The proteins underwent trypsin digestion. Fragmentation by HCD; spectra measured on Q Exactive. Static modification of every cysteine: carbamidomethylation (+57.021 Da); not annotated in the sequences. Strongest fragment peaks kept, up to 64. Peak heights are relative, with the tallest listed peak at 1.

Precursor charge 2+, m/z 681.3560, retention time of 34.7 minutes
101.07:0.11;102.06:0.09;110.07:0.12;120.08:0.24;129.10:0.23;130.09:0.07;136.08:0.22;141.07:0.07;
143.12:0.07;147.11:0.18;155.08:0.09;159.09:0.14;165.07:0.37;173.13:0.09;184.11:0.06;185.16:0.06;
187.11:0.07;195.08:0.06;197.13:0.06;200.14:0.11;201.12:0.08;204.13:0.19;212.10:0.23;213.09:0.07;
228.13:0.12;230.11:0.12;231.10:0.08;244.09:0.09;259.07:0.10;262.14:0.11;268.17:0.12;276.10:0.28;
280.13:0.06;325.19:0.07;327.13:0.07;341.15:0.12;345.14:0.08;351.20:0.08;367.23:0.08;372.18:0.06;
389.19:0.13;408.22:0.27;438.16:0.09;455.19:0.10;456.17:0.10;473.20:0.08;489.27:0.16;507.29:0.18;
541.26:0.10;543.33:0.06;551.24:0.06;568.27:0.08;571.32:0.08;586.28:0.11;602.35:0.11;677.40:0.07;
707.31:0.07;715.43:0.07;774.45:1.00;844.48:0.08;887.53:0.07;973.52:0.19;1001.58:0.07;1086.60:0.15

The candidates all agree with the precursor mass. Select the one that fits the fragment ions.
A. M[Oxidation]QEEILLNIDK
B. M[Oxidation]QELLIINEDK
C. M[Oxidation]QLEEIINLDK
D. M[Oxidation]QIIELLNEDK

C, namely M[Oxidation]QLEEIINLDK. The matched b and y ions number 7 for A, 5 for B, 10 for C and 6 for D.

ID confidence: 99%
Matched peaks:
| m/z | ion |
|---|---|
| 101.07 | immonium Q |
| 102.06 | immonium E |
| 129.10 | y1-H2O |
| 130.09 | y1-NH3 |
| 147.11 | y1 |
| 212.10 | b2-CH4SO |
| 259.07 | b2-NH3 |
| 262.14 | y2 |
| 276.10 | b2 |
| 325.19 | b3-CH4SO |
| 372.18 | internal LEE |
| 389.19 | b3 |
| 489.27 | y4 |
| 602.35 | y5 |
| 715.43 | y6 |
| 844.48 | y7 |
| 973.52 | y8 |
| 1086.60 | y9 |